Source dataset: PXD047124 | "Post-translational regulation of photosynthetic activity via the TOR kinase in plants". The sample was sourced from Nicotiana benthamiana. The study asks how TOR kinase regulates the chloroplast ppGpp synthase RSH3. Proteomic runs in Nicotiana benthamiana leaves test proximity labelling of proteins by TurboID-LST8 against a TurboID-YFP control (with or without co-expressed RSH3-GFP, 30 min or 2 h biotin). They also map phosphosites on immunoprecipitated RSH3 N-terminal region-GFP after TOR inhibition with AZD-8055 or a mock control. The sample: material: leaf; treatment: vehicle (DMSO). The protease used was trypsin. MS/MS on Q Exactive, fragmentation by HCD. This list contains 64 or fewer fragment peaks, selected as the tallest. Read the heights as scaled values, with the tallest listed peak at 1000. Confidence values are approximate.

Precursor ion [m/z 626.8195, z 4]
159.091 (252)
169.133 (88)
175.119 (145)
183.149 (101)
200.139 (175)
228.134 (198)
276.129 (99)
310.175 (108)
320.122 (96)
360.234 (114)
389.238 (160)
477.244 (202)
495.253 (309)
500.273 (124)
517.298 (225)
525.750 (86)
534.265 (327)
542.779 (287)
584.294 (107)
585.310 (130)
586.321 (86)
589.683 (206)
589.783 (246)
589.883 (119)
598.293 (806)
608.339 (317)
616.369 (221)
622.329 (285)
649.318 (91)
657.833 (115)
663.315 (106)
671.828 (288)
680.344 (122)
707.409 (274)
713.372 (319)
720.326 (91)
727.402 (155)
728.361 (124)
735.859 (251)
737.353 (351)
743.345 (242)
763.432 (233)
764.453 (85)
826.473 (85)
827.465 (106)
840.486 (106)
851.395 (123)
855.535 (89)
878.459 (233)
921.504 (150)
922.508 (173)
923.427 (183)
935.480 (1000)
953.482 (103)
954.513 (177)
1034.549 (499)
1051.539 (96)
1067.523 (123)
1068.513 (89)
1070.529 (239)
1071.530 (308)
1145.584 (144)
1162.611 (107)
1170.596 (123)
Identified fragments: 200.139: internal LN-CO | 228.134: internal LN | 320.122: internal GDF | 389.238: y3 | 477.244: b8^2 | 500.273: y4-NH3 | 517.298: y4 | 525.750: b9-NH3^2 | 534.265: b9^2 | 589.783: b10-NH3^2 | 598.293: b10^2 | 616.369: y5 | 671.828: b11^2 | 735.859: b12^2 | 743.345: b6 | 763.432: y6 | 878.459: y7 | 935.480: y8 | 953.482: b8 | 1034.549: y9 | 1067.523: b9 | 1145.584: y10-NH3 | 1162.611: y10
Top hit: KYQAHDPLNQFQVGDFVQLEK
Confidence in the match: confident, 99%
Mods: none | Precursor mass error: -0.3 ppm | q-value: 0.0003 | Observed mass: 2503.249 Da | Order not shown by the fragments: K1-D6, P7-L8, L19-K21